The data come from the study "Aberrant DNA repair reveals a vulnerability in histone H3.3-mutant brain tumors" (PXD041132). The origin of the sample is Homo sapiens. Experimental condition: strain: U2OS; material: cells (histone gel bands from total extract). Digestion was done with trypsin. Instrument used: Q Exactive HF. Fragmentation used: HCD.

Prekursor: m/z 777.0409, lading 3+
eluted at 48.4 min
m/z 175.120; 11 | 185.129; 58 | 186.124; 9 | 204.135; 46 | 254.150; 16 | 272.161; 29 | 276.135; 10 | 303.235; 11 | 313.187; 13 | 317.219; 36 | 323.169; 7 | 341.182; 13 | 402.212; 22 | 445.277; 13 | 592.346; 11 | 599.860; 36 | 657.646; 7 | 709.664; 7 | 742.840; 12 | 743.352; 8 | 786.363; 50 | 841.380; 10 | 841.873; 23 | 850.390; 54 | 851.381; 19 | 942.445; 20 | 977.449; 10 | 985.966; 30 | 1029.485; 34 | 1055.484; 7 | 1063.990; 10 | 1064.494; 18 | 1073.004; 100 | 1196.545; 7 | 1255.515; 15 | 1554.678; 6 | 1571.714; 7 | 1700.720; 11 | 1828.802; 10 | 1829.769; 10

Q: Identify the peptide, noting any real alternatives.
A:
- ALSSSK(+56.03)QSSSSRDDNMFQIGK (prob. 0.90)

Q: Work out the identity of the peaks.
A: 204.135 (y2), 317.219 (y3), 445.277 (y4), 592.346 (y5), 742.840 (y13++), 1571.714 (y14), 786.363 (y14++), 850.390 (y15++), 942.445 (y16++), 985.966 (y17++), 1029.485 (y18++), 1073.004 (y19++), 185.129 (b2), 272.161 (b3), 186.124 (y2-H2O), 1554.678 (y14-NH3), 841.380 (y15-H2O++), 841.873 (y15-NH3++), 977.449 (y17-NH3++), 1063.990 (y19-H2O++), 1064.494 (y19-NH3++), 254.150 (b3-H2O), 341.182 (b4-H2O), 276.135 (internal FQ), 313.187 (internal K(+56.03)Q)

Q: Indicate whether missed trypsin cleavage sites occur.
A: missed=1; after R12.

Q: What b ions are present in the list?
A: b2 and b3.

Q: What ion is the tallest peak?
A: m/z 1073.004 is identified as y19++, representing the last 19 residues (SSSKQSSSSRDDNMFQIGK), charge 2+.